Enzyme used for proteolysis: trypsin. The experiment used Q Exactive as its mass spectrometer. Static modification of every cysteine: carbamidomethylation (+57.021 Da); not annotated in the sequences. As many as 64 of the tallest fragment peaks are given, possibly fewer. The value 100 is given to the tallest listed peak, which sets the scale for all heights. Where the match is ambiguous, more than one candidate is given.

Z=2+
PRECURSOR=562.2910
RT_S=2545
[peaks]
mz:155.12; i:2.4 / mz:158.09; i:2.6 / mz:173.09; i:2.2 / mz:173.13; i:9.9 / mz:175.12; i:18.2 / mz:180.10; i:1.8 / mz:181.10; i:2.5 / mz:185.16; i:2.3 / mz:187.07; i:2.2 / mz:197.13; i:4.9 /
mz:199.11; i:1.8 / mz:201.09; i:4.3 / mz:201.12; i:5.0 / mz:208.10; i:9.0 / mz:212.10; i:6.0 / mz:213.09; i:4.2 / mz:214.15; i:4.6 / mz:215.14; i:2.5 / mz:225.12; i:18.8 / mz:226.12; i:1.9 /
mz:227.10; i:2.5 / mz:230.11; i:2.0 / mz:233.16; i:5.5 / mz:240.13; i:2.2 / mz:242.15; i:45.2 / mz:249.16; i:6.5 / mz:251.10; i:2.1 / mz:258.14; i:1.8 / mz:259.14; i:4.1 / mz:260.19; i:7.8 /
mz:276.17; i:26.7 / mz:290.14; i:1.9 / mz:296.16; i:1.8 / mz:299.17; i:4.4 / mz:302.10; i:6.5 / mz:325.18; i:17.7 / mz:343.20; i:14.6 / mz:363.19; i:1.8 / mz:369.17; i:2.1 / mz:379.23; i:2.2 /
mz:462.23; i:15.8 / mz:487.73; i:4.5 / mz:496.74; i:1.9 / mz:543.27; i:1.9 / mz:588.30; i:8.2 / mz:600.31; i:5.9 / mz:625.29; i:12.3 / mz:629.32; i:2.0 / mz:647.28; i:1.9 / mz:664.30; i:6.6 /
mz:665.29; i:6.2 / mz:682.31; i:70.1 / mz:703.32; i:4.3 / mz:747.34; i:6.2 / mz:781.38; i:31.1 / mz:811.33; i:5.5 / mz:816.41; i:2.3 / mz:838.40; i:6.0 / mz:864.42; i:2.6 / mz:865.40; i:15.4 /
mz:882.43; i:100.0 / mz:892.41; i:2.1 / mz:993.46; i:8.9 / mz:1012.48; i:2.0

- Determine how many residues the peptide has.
  Residue count: 10.

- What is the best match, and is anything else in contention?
  LQTVGYGETR
Estimated confidence: 99%

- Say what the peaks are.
  158.09 y1-NH3+, 173.13 int TV-CO, 175.12 y1+, 187.07 int GE, 201.12 int TV, 212.10 int QT-H2O, 214.15 a2+, 225.12 b2-NH3+, 230.11 int QT, 240.13 int TVG-H2O, 242.15 b2+, 258.14 int TVG, 259.14 y2-NH3+, 276.17 y2+, 325.18 b3-H2O+, 343.20 b3+, 462.23 y4+, 496.74 y9-H2O++, 625.29 y5+, 664.30 y6-H2O+, 665.29 y6-NH3+, 682.31 y6+, 781.38 y7+, 864.42 y8-H2O+, 865.40 y8-NH3+, 882.43 y8+, 993.46 y9-NH3+

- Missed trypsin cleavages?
  Count: 0.

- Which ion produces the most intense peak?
  Peak at m/z 882.43, assigned y8+: the last 8 residues (TVGYGETR), charge 1+.

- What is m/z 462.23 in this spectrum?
  The peak at m/z 462.23 comes from y4+, that is, the last 4 residues (GETR), charge 1+.